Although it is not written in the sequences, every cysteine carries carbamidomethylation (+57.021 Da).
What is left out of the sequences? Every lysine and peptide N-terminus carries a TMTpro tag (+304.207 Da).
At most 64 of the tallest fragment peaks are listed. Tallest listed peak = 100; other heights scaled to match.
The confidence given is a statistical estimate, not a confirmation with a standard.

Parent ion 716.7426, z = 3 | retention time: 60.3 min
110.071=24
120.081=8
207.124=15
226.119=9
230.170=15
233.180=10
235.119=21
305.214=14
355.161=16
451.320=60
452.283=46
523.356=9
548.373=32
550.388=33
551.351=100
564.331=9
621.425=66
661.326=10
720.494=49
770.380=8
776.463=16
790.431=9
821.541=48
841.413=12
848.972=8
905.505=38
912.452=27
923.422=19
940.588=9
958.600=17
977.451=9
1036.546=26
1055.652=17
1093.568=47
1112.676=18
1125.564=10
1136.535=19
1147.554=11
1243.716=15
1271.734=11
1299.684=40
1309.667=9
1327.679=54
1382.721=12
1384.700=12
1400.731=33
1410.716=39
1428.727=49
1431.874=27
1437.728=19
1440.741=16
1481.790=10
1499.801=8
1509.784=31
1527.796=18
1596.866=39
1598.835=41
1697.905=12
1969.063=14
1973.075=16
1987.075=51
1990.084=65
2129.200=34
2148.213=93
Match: FVPQEMGPHTVAVK
Conf.: firm, 99%
PTMs: only the fixed ones | Chemical formula: C86[13C]14H160N20[15N]4O25S | Theoretical neutral mass: 2147.2058 Da | Mass error: +0.1 ppm | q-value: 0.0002 | Order taken from the database: P3-Q4
Peak labels: 551.351 -> b2 | 2148.213 -> precursor | 621.425 -> y3 | 451.320 -> y1 | 1327.679 -> b9 | 1428.727 -> b10 | 720.494 -> y4 | 821.541 -> y5 | 1093.568 -> b7 | 452.283 -> b1 | 1598.835 -> b12 | 1299.684 -> a9 | 1410.716 -> b10-H2O | 905.505 -> b5 | 1400.731 -> a10 | 550.388 -> y2 | 1509.784 -> b11-H2O | 1036.546 -> b6 | 110.071 -> imm(H) | 235.119 -> internal PH | 1112.676 -> y8 | 1527.796 -> b11 | 958.600 -> y6 | 1055.652 -> y7 | 355.161 -> internal PQE | 776.463 -> b4 | 1243.716 -> y9 | 207.124 -> internal PH-CO | 305.214 -> tag ion | 1697.905 -> b13 | 790.431 -> y12-H2O²⁺ | 226.119 -> internal PQ | 523.356 -> a2 | 1309.667 -> b9-H2O | 940.588 -> y6-H2O | 848.972 -> y13²⁺ | 120.081 -> imm(F) | 1499.801 -> a11

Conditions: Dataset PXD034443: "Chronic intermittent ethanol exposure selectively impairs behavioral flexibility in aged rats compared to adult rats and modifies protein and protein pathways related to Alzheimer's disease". Sample species: Rattus norvegicus. Recorded for this sample: material: hippocampus; time: aged (70 weeks old at start); tmt mix: ethanol gavage and water gavage rats; fraction: 10. enzyme=trypsin. Spectra from Q Exactive HF.